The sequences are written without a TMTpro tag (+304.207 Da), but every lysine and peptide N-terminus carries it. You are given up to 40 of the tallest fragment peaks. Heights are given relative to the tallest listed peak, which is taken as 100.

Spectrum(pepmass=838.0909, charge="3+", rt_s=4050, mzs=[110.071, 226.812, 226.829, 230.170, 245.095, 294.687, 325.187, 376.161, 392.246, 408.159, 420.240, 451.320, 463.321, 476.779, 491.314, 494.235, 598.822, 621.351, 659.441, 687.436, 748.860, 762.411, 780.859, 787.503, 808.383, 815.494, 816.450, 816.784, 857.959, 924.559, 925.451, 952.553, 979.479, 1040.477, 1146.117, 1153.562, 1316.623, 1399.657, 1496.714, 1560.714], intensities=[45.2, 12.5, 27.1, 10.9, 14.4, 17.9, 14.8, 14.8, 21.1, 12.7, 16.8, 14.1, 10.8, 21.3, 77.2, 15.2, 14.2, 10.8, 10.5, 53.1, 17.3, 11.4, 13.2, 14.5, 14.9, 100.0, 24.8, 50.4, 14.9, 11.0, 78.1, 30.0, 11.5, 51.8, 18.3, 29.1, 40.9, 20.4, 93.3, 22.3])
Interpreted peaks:
y3	494.235
y7	925.451
y8	1040.477
y9	1153.562
y10	1316.623
y12	1560.714
y12 2+	780.859
b1	392.246
b2	491.314
b4	687.436
b5	815.494
b6	952.553
b6 2+	476.779
b8 2+	598.822
y2-NH3	376.161
y11-CH4SO	1399.657
y12-CH4SO	1496.714
y12-CH4SO 2+	748.860
a2	463.321
a4	659.441
a5	787.503
a6	924.559
PM(+15.99) internal	245.095
PVQ internal	325.187
PM(+15.99)Y internal	408.159
imm H	110.071
Hits:
  SVPVQHPM(+15.99)YIDGQFVTW(+31.99)R - strong, 85%
  SVPVQHP(+15.99)MYIDGQFVTW(+31.99)R - very weak, 5%
These differ only in where the modification sits.
Mods: oxidation on M8 and dioxidation on W17; Molecular formula: C108[13C]7H171N27[15N]2O32S; Calculated mass: 2511.2541 Da; Bond coverage: 10 of 17; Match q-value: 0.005

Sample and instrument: The proteins had been digested by trypsin. Mass spectrometer: Orbitrap Fusion Lumos.